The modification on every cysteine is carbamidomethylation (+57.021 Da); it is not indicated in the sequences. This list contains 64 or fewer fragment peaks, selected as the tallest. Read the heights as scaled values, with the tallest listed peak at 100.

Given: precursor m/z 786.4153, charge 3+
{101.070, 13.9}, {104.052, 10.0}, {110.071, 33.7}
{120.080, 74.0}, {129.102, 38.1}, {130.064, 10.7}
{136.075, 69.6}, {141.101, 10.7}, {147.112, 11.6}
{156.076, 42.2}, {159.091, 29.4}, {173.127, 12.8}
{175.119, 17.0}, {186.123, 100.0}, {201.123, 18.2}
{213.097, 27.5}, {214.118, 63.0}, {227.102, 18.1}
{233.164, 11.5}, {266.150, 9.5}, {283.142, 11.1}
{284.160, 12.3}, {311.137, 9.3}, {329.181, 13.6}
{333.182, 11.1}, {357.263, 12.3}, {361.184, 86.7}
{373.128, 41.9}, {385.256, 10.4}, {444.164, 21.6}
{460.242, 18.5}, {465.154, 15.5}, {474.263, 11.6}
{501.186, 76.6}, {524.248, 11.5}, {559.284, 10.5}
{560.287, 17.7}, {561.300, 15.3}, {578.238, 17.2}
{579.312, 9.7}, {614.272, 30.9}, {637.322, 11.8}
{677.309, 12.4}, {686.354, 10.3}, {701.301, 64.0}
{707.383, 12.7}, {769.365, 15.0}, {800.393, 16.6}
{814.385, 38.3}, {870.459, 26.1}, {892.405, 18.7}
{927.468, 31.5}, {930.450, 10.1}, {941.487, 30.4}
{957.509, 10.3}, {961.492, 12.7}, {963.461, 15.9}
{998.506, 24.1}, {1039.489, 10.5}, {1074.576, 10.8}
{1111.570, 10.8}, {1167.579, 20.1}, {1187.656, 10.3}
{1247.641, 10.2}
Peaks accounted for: 156.08 y1 +H; 213.10 y2 +G; 373.13 y3 +C; 444.16 y4 +A; 501.19 y5 +G; 614.27 y6 +L; 701.30 y7 +S; 814.39 y8 +L; 927.47 y9 +I; 998.51 y10 +A; 214.12 b2 +NV; 361.18 b3 +F; 561.30 b5 +IS; 186.12 a2; 173.13 int IS-CO; 201.12 int IS; 266.15 int SPV-H2O; 284.16 int SPV; 329.18 int SLGA; 104.05 immonium M; 110.07 immonium H; 120.08 immonium F
Leading candidate: NVFISPVSISMALAILSLGACGH [0.99]
Molecular formula: C105H173N27O30S2; Error: -1.8 ppm; Share of listed intensity explained: 56%; Backbone bonds with an ion: 13 of 22; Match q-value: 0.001; Source protein: Corticosteroid-binding globulin (LOC113909702, A0A6J2B4Q0); Location: 61-83; Species: Zalophus californianus; Specificity: one end was not made by the enzyme

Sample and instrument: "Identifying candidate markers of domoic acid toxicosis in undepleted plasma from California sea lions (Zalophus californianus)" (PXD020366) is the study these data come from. This sample is of Zalophus californianus origin. Conditions of this sample: material: plasma, undepleted. The digesting enzyme was trypsin. Instrument = Orbitrap Fusion Lumos.